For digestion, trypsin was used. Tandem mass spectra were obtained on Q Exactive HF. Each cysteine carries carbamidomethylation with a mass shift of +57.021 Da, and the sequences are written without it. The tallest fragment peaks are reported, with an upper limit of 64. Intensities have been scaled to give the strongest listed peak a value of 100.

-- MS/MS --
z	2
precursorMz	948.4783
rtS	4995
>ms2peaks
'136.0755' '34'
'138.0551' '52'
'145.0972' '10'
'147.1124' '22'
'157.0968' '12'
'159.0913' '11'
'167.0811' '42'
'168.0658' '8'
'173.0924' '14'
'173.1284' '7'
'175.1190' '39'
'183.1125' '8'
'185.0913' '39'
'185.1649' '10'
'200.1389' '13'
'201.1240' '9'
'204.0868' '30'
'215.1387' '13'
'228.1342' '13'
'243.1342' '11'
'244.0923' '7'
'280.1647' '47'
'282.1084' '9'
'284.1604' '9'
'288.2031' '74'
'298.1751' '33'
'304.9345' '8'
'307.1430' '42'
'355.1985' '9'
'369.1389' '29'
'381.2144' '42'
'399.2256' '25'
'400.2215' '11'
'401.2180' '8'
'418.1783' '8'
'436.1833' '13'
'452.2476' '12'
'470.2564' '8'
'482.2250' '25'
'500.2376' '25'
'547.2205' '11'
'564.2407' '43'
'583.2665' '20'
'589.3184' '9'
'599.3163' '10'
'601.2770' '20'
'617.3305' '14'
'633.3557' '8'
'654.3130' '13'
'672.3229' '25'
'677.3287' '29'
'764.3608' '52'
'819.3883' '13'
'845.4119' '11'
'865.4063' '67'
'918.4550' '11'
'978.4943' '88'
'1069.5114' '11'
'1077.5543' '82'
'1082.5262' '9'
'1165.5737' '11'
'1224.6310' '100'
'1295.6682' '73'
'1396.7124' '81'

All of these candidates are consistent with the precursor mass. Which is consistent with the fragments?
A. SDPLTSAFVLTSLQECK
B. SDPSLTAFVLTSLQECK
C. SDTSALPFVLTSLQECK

Option B.

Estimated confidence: very high
Assignments: {"y1 +K": 147.1124, "y2 +C": 307.1430, "y3 +E": 436.1833, "y4 +Q": 564.2407, "y5 +L": 677.3287, "y6 +S": 764.3608, "y7 +T": 865.4063, "y8 +L": 978.4943, "y9 +V": 1077.5543, "y10 +F": 1224.6310, "y11 +A": 1295.6682, "y12 +T": 1396.7124, "b5": 500.2376, "b6 +T": 601.2770, "b7 +A": 672.3229, "b8 +F": 819.3883, "b9 +V": 918.4550, "y3-H2O": 418.1783, "y4-NH3": 547.2205, "b3-H2O": 282.1084, "b4-H2O": 369.1389, "b5-H2O": 482.2250, "b6-H2O": 583.2665, "b7-H2O": 654.3130, "TA-CO internal": 145.0972, "PS-CO internal": 157.0968, "PS-H2O internal": 167.0811, "TA internal": 173.0924, "SL-CO internal": 173.1284, "SL-H2O internal": 183.1125, "PS internal": 185.0913, "SL internal": 201.1240, "LT internal": 215.1387, "PSL-H2O internal": 280.1647, "PSL internal": 298.1751, "PSLT internal": 399.2256, "PSLTAF internal": 617.3305}